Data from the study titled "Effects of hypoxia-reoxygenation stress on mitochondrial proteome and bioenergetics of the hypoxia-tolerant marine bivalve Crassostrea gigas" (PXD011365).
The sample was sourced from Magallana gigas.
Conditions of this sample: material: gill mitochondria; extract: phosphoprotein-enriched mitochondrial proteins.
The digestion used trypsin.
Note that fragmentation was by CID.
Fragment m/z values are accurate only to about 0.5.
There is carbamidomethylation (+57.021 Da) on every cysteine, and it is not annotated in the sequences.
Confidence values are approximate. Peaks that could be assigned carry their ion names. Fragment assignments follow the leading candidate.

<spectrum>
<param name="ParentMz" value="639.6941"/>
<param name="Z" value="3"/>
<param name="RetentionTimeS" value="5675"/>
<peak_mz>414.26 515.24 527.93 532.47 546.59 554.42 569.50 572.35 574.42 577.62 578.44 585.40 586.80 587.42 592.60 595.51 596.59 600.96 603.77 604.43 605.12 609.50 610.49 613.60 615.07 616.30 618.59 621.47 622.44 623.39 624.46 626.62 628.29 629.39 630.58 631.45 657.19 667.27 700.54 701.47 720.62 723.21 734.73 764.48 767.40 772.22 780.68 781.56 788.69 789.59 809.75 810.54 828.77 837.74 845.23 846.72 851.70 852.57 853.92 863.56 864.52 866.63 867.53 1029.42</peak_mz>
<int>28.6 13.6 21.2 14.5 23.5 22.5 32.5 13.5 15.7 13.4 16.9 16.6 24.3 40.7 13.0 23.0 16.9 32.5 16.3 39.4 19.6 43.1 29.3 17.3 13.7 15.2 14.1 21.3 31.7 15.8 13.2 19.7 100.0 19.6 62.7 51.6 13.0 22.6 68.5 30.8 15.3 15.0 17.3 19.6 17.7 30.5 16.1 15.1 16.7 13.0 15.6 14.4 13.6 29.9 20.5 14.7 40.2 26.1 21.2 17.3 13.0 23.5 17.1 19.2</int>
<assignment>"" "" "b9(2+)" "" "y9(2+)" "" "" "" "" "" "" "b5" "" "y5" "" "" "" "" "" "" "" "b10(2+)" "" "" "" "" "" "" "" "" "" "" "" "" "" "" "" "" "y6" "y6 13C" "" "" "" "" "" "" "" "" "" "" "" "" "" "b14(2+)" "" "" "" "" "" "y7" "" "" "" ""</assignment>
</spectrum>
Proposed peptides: {"LSKLE[Methyl]LQNNYLTELPK": "70%", "LSK[Methyl]LELQNNYLTELPK": "20%"}
These differ only in where the modification sits.